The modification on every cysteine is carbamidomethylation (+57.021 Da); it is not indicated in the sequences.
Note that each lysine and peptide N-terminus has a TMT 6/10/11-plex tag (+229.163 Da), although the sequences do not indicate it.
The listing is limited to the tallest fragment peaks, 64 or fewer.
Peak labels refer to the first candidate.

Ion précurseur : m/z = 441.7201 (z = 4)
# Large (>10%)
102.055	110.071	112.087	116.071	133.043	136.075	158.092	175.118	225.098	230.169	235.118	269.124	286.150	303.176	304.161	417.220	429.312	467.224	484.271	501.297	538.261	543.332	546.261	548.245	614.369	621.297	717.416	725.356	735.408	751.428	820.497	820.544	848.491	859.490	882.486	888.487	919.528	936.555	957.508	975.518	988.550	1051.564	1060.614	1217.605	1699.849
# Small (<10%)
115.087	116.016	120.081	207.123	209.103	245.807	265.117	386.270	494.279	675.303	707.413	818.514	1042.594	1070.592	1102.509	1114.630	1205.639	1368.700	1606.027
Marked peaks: 175.118 [y1 +R]; 304.161 [y2 +E]; 467.224 [y3 +Y]; 538.261 [y4 +A]; 386.270 [b1 +R]; 501.297 [b2 +D]; 735.408 [b4 +PH]; 245.807 [b4^3]; 848.491 [b5 +L]; 919.528 [b6 +A]; 158.092 [y1-NH3]; 286.150 [y2-H2O]; 621.297 [y5-CH4SO]; 1102.509 [y9-CH4SO]; 484.271 [b2-NH3]; 707.413 [a4]; 820.497 [a5]; 207.123 [int. PH-CO]; 235.118 [int. PH]; 102.055 [imm. E]; 110.071 [imm. H]; 112.087 [imm. R-NH3]; 133.043 [imm. C(cam)]; 136.075 [imm. Y]; 230.169 [tag ion]
Interpretation: RDPHLACM[Oxidation]AYER
Conf.: very strong
Elemental formula: C71[13C]4H119N22[15N]O22S2
Theoretical neutral mass: 1762.8446 Da
Intensity explained: 51%
Bond coverage: 9 of 11
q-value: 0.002
Source protein: Clathrin heavy chain (NEMVEDRAFT_v1g163153, A7RVC0)
Taxon: Nematostella vectensis

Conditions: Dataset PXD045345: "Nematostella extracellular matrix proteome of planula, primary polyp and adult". Sample origin: Nematostella vectensis. Enzyme: trypsin. The spectra were recorded on Q Exactive.